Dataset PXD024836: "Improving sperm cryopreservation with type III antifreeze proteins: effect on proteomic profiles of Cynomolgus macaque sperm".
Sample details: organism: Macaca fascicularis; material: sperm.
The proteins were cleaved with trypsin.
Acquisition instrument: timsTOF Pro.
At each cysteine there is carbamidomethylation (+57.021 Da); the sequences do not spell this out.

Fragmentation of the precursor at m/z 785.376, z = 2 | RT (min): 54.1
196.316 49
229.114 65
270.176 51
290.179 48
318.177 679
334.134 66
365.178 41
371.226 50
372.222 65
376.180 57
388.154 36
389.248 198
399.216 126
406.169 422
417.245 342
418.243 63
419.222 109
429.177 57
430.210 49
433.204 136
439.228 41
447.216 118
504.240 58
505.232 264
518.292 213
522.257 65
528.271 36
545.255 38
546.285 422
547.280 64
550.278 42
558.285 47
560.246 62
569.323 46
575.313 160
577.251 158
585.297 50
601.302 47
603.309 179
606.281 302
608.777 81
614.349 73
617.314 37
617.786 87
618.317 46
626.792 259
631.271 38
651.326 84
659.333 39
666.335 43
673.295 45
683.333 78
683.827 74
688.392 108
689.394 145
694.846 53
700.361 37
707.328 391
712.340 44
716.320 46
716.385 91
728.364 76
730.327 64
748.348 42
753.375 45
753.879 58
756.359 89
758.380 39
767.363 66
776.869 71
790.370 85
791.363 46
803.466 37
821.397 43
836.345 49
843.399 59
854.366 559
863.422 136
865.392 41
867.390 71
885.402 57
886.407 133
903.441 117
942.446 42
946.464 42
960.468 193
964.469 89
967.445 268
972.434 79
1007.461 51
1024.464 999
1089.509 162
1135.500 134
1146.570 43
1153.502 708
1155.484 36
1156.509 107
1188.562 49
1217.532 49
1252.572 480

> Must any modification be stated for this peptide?
Yes, it has oxidation on M8.

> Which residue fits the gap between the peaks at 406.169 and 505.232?
Peak-to-peak difference 99.063; matches valine (V), residue mass 99.068.

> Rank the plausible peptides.
FGIVEGLM[Oxidation]TTVHSY
Reliability: near certain, 99%
Not ruled out: none close

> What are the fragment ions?
406.169: y3, 505.232: y4, 606.281: y5, 707.328: y6, 854.366: y7, 967.445: y8, 1024.464: y9, 1153.502: y10, 577.251: y10^2, 1252.572: y11, 626.792: y11^2, 683.333: y12^2, 318.177: b3, 417.245: b4, 546.285: b5, 603.309: b6, 716.385: b7, 863.422: b8, 964.469: b9, 651.326: b12^2, 694.846: b13^2, 388.154: y3-18, 836.345: y7-18, 903.441: y8-64, 960.468: y9-64, 1089.509: y10-64, 1135.500: y10-18, 545.255: y10-64^2, 617.786: y11-18^2, 528.271: b5-18, 585.297: b6-18, 946.464: b9-18, 1146.570: b11-18, 290.179: a3, 389.248: a4, 518.292: a5, 575.313: a6, 688.392: a7, 753.375: prec-64^2, 776.869: prec-17^2, 229.114: internal-VE, 270.176: internal-GIV, 399.216: internal-GIVE, 439.228: internal-TTVH, 753.879: prec-64^2 13C